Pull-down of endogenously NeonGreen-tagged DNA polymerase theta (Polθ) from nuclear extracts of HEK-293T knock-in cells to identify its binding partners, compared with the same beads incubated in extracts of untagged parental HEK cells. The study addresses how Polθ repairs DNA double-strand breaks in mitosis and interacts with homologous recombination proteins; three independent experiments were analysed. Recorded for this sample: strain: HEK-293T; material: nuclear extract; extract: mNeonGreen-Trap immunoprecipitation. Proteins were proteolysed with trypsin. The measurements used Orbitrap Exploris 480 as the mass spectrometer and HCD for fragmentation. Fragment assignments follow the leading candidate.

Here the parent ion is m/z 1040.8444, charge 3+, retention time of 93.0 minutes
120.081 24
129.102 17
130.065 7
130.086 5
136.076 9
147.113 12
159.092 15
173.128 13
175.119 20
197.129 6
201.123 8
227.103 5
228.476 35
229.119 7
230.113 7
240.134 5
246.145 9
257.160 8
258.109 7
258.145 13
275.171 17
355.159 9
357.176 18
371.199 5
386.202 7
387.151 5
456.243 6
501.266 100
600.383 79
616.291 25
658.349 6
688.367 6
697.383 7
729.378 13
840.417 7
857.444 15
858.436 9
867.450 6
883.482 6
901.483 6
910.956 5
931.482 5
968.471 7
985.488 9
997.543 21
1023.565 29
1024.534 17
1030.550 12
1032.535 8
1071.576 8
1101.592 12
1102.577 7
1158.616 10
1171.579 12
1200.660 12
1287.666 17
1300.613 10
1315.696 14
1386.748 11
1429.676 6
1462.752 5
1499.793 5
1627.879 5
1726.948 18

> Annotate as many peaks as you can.
147.11 y1 +K, 275.17 y2 +Q, 501.27 y4 +PE, 616.29 y5 +D, 729.38 y6 +L, 857.44 y7 +Q, 985.49 y8 +Q, 1171.58 y9 +W, 1300.61 y10 +E, 1429.68 y11 +E, 201.12 b2 +SL, 258.15 b3 +G, 688.37 b7, 931.48 b9 +KD, 1030.55 b10 +V, 1101.59 b11 +A, 1200.66 b12 +V, 1315.70 b13 +D, 658.35 b13++, 1462.75 b14 +F, 910.96 b17++ +TQE, 129.10 y1-H2O, 130.09 y1-NH3, 257.16 y2-H2O, 386.20 y3-H2O, 840.42 y7-NH3, 968.47 y8-NH3, 240.13 b3-H2O, 173.13 a2, 197.13 int. PV, 227.10 int. PE, 229.12 int. LD, 230.11 int. TQ, 258.11 int. QE, 355.16 int. PEQ, 357.18 int. QLD, 387.15 int. QEE, 120.08 immonium F, 159.09 immonium W

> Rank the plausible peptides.
SLGPVSFKDVAVDFTQEEWQQLDPEQK, 0.99

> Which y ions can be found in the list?
y1, y2, y4, y5, y6, y7, y8, y9, y10 and y11.

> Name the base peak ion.
m/z 501.266, ion y4, the last 4 residues (PEQK), charge 1+.

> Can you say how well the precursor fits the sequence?
A theoretical m/z of 1040.8435 puts the error at +0.8 ppm.